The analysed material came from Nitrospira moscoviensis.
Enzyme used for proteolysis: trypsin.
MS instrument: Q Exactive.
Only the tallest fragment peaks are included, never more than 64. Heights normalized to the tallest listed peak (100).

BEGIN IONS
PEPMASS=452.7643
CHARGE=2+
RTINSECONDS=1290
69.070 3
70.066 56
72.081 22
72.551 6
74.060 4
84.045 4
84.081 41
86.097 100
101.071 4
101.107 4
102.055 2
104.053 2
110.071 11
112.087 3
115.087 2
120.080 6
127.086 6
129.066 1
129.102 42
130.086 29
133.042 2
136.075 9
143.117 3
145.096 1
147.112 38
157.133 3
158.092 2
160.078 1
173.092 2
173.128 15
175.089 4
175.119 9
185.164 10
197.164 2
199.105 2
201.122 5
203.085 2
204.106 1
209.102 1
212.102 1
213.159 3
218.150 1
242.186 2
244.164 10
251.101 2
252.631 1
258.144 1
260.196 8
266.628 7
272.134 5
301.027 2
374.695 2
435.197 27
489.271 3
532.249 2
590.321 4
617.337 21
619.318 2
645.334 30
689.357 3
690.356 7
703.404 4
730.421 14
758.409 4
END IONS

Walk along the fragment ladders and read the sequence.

The precursor appears at m/z 452.7643 with charge 2+; its neutral mass is 903.514 Da.

The b series goes from the N-terminus, and its starting value is a proton (1.007):
b2 272.134: +271.127 = a gap consistent with D + R
b3 435.197: +163.063 = Y
b4 532.249: +97.052 = P
b5 645.334: +113.085 = L/I
b6 758.409: +113.075 = L/I
Last b ion to whole peptide (MH+, less water): 128.10 = K

So far the sequence reads <gap 271.127>YPLLK, with masses in place of the unread parts. Leu and Ile weigh the same, so both are written L.

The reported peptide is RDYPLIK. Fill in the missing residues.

The gap of 271.127 is RD, calculated 271.128.
Peptide mass: 903.518 Da (calculated).

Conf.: fairly high
Interpreted peaks: immonium P at 70.066, immonium K-NH3 at 84.081, immonium L/I at 86.097, immonium K at 101.107, immonium R-NH3 at 112.087, y1-H2O at 129.102, y1-NH3 at 130.086, immonium Y at 136.075, y1 at 147.112, y2-H2O at 242.186, y2 at 260.196, b4(2+) at 266.628, b2 at 272.134, b3 at 435.197, b4 at 532.249, a5 at 617.337, b5 at 645.334, a6 at 730.421, b6 at 758.409